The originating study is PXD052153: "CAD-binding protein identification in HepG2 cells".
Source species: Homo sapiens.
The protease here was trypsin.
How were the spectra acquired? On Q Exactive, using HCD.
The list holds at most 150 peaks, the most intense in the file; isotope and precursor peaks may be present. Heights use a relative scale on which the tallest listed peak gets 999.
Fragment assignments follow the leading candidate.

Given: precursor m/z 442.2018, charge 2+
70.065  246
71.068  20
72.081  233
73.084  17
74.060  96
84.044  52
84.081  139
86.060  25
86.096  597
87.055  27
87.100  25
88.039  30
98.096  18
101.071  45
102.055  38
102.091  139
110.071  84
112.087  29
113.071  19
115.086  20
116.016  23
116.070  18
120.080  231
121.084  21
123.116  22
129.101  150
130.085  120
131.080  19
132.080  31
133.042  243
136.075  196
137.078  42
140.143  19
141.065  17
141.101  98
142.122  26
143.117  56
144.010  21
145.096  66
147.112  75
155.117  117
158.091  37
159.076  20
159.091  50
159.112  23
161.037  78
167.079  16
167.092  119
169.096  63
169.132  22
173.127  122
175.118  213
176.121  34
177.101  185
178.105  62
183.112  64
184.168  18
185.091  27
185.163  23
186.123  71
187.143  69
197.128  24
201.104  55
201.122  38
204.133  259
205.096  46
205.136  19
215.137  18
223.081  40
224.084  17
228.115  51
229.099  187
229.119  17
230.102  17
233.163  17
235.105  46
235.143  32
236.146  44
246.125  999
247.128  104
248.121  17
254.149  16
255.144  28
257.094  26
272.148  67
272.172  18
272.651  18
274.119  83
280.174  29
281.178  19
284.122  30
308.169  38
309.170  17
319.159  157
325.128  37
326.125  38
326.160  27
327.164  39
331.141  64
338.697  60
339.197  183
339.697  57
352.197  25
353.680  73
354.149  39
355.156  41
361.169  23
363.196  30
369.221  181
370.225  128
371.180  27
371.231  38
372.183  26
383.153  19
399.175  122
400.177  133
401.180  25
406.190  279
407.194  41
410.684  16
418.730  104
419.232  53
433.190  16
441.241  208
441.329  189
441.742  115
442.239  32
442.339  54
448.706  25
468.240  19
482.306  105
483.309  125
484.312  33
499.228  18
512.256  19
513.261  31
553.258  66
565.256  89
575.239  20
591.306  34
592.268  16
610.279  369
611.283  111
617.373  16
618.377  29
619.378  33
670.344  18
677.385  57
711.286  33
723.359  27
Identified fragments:
- 147.112: y1
- 319.159: y2
- 406.190: y3
- 553.258: y4
- 610.279: y5
- 723.359: y6
- 274.119: b2
- 331.141: b3
- 129.101: y1-H2O
- 130.085: y1-NH3
- 592.268: y5-H2O
- 133.042: a1
- 246.125: a2
- 433.190: p-H2O++
- 84.081: K-NH3 immonium
- 86.096: L/I immonium
- 120.080: F immonium
- 87.100: L/I immonium M+1
- 121.084: F immonium M+1
- 247.128: a2 M+1
- 407.194: y3 M+1
- 611.283: y5 M+1
First choice: C(cam)LGFSD(cam)K
Probability: 75%
Measured neutral mass: 882.389 Da